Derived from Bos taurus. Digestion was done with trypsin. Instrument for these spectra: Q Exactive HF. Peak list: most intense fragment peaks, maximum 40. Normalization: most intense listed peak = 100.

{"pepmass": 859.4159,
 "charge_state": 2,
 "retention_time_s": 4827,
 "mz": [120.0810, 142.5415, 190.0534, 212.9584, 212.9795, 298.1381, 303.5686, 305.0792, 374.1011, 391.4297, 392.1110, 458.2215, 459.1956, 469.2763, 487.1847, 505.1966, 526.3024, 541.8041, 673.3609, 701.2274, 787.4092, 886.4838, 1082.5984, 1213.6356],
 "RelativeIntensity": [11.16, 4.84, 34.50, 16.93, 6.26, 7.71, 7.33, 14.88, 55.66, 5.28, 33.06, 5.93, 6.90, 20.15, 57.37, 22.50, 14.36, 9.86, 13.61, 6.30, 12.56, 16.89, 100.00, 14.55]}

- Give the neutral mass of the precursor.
  Applying (m/z − 1.00728) × 2 yields 1716.817 Da.

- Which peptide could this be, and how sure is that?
  [Acetyl]-M[Oxidation]DSLMPVVNFGPGPAK
Probability correct: 0.99

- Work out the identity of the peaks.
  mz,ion
1082.60,y(11)
487.18,b(4)-H2O
374.10,b(3)-H2O
190.05,b(1)
392.11,b(3)
505.20,b(4)
469.28,y(5)
886.48,y(9)
305.08,b(2)
1213.64,y(12)
526.30,y(6)
673.36,y(7)
787.41,y(8)
120.08,immonium F
541.80,y(11)²⁺

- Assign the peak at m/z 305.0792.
  m/z: 305.0792 | Ion: b(2) | Description: the first 2 residues (MD), charge 1+